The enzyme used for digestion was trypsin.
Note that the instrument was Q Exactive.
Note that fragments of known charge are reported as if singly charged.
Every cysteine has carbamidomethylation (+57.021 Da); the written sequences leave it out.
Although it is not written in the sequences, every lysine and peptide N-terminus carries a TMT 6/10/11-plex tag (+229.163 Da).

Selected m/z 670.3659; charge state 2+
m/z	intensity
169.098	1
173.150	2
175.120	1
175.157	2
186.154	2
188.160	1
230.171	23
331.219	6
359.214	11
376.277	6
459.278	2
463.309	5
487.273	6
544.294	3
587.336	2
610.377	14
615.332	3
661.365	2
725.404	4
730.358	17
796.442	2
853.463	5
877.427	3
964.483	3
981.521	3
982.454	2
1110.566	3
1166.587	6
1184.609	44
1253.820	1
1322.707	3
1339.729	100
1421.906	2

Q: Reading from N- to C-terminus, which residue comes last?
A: Lysine, symbol K.

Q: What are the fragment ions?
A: 230.171 is intact tag | 331.219 is a1+ | 359.214 is b1+ | 376.277 is y1+ | 459.278 is a2+ | 463.309 is y2+ | 487.273 is b2+ | 544.294 is b3+ | 587.336 is a4+ | 610.377 is y3+ | 615.332 is b4+ | 661.365 is precursor-H2O++ | 725.404 is y4+ | 730.358 is b5+ | 796.442 is y5+ | 853.463 is y6+ | 877.427 is b6+ | 981.521 is y7+ | 1339.729 is precursor+

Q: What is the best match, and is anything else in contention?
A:
1. EQGADFSK - 99%

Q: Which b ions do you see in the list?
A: b1, b2, b3, b4, b5 and b6.

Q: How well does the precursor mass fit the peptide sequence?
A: theoretical_mz=670.3665; error=-1.0 ppm.

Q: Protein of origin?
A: ABC-type transporter, periplasmic component: HAAT family (livK2, Q0K7B6), residues 307 to 314.

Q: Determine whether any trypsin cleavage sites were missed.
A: No missed sites.